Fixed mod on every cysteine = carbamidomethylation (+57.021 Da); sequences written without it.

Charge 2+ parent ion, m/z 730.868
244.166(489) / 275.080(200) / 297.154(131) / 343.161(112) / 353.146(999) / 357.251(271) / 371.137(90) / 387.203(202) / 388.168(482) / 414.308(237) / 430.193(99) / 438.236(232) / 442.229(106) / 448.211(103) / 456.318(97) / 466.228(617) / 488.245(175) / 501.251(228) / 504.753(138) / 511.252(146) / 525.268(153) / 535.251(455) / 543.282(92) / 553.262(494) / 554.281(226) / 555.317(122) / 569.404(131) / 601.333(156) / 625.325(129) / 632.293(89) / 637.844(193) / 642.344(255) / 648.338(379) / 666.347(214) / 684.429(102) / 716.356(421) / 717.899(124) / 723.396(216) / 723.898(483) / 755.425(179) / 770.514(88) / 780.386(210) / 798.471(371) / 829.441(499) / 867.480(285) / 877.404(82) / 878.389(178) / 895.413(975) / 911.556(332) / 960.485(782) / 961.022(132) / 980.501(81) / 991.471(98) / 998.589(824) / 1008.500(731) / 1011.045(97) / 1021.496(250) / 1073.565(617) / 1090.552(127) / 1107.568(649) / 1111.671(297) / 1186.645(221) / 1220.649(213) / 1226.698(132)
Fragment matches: 387.20: y(3) +PDR; 488.25: y(4) +T; 601.33: y(5) +L; 716.36: y(6) +D; 829.44: y(7) +L; 960.49: y(8) +M; 1073.57: y(9) +L; 1186.65: y(10) +I; 275.08: b(2) +NC; 388.17: b(3) +I; 501.25: b(4) +L; 632.29: b(5) +M; 371.14: b(3)-NH3
Candidate: NCILMLDLTPDR [0.70]; NCLLMLDLTPDR [0.30]
Precursor neutral mass: 1459.721 Da

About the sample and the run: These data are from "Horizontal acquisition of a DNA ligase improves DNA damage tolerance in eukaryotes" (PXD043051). Sample source (organism): Adineta vaga. Recorded for this sample: material: whole animal soluble protein extract. The peptides result from digestion with trypsin. Measurements were performed with timsTOF Pro as the instrument.